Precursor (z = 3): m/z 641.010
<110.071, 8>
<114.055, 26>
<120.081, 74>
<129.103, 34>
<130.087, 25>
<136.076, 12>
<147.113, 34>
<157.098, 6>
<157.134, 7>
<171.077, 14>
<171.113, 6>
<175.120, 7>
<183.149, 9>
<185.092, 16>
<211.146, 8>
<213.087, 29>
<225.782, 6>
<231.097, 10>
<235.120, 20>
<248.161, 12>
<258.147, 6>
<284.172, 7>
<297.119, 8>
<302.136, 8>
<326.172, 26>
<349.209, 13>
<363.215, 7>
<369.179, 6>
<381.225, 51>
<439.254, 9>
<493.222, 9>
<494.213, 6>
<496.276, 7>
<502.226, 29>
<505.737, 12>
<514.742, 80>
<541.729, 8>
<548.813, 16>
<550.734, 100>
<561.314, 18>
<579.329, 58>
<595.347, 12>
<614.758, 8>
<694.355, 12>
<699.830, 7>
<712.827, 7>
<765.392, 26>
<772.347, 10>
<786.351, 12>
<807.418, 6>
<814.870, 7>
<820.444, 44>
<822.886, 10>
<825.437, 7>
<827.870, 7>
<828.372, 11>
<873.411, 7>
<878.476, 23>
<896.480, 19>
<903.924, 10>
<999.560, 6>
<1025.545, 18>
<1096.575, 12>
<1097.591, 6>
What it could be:
1. DPILGVTEAFLADPTPHK (prob. 0.98)
PTMs: none | Theoretical neutral mass: 1919.9993 Da | Cleavages seen: 14 of 17 | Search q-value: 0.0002
Fragment annotation: 110.071 -> imm H, 120.081 -> imm F, 129.103 -> y1-18, 130.087 -> y1-17, 147.113 -> y1, 157.098 -> int GV, 171.113 -> int LG, 183.149 -> int PI-28, 185.092 -> a2, 211.146 -> int PI, 213.087 -> b2, 231.097 -> int TE, 235.120 -> int PH, 258.147 -> int GVT, 284.172 -> y2, 302.136 -> int TEA, 326.172 -> b3, 363.215 -> y3-18, 381.225 -> y3, 439.254 -> b4, 496.276 -> b5, 561.314 -> y5-18, 579.329 -> y5, 595.347 -> b6, 694.355 -> y6, 765.392 -> y7, 825.437 -> b8, 878.476 -> y8, 896.480 -> b9, 1025.545 -> y9, 1096.575 -> y10

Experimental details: The protease used was trypsin. Peptide fragmentation: HCD.